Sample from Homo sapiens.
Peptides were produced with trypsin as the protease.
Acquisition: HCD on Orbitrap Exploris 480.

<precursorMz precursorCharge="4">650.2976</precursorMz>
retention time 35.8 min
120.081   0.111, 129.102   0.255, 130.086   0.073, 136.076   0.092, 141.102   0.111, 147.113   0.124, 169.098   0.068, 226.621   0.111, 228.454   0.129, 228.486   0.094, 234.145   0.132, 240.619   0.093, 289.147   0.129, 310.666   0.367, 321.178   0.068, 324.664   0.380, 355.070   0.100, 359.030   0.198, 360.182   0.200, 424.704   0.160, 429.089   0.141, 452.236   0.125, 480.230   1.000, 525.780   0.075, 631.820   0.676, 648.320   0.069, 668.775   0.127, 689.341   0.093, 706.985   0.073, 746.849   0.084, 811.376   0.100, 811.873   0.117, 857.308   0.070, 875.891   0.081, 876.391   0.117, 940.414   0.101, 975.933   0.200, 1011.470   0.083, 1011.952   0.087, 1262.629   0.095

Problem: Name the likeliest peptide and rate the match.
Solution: DRAHPAAEEEDDPDRPIEFSSSK [0.99]

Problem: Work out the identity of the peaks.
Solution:
y1	147.113
y2	234.145
y3	321.178
y9²⁺	525.780
y11	1262.629
y11²⁺	631.820
y12²⁺	689.341
y13²⁺	746.849
y14²⁺	811.376
y15²⁺	875.891
y16²⁺	940.414
y17²⁺	975.933
y19³⁺	706.985
b4	480.230
b4²⁺	240.619
b5²⁺	289.147
b6	648.320
b6²⁺	324.664
b7²⁺	360.182
b8²⁺	424.704
b12²⁺	668.775
y1-H2O	129.102
y1-NH3	130.086
a4	452.236
int(PA-CO)	141.102
int(PA)	169.098
imm. F	120.081
y14²⁺ M+1	811.873
y15²⁺ M+1	876.391

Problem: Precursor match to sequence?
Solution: m/z calculated: 650.2980. Resulting error: -0.7 ppm.

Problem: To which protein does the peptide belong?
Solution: Ubiquinol-cytochrome c reductase complex assembly factor 4 (UQCC4, Q4G0I0), residues 34 to 56.

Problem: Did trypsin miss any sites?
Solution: Yes, 1: after R2.